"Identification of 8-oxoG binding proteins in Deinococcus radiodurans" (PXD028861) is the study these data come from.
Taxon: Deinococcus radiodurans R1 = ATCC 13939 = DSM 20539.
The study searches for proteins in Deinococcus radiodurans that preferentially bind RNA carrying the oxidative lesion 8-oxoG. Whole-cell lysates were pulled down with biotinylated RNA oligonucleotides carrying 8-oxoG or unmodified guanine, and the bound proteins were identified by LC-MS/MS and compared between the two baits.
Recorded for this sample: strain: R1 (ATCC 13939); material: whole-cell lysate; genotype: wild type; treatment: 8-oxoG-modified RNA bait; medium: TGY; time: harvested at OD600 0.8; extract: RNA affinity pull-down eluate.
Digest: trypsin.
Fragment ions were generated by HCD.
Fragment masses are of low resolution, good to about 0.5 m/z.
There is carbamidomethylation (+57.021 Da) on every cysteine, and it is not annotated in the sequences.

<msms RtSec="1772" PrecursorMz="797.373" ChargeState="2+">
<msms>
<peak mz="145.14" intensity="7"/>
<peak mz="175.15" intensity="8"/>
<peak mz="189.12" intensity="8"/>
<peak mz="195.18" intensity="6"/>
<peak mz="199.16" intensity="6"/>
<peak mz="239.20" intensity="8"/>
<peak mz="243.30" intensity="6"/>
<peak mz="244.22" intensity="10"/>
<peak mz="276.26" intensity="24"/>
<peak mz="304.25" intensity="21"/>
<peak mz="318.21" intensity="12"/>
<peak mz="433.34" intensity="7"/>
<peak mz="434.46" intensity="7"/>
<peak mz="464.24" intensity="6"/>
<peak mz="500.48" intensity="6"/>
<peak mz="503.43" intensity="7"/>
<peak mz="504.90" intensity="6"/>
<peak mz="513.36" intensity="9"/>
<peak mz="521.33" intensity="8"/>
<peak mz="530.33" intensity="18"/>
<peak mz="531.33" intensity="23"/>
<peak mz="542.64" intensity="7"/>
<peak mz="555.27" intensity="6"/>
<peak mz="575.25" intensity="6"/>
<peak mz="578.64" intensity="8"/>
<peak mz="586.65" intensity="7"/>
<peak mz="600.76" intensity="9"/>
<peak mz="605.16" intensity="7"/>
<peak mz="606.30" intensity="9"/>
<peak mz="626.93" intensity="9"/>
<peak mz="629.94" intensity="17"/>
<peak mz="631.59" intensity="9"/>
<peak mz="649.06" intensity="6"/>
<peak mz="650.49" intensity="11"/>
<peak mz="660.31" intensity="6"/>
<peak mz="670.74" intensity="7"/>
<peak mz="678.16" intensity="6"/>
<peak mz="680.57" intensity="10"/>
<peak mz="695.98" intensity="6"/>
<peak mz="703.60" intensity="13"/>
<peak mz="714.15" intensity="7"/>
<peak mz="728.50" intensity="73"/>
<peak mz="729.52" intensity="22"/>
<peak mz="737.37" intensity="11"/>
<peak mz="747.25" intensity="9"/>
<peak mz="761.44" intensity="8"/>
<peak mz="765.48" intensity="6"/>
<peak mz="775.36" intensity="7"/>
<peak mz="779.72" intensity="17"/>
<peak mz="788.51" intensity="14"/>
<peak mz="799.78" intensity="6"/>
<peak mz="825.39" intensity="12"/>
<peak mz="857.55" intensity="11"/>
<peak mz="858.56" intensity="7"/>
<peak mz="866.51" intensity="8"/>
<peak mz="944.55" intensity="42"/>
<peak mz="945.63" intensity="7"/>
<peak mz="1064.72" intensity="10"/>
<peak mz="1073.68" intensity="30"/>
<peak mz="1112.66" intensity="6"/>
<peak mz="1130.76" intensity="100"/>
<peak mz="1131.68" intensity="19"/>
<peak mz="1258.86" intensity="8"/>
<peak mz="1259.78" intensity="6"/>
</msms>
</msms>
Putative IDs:
#1 TSFKGESEPTPEER (confidence 99%)
Calculated mass: 1592.7318 Da | Matched intensity: 65% | Backbone bonds with an ion: 13 of 13 | Neutral mass: 1592.731 Da | Residues the ladder does not order: none
Peak assignments: y1 = 175.15; b2 = 189.12; y2 = 304.25; b3-H2O = 318.21; y3 = 433.34; b4 = 464.24; b5-H2O = 503.43; y4-NH3 = 513.36; b5 = 521.33; y4 = 530.33; y11^2 = 629.94; y5 = 631.59; b6 = 650.49; y12^2 = 703.60; y6 = 728.50; y6 M+1 = 729.52; b7 = 737.37; y13^2 = 747.25; precursor-H2O^2 = 788.51; y7 = 857.55; y7 M+1 = 858.56; b8 = 866.51; y8 = 944.55; b10 = 1064.72; y9 = 1073.68; y10-H2O = 1112.66; y10 = 1130.76; y10 M+1 = 1131.68; y11 = 1258.86; y11 M+1 = 1259.78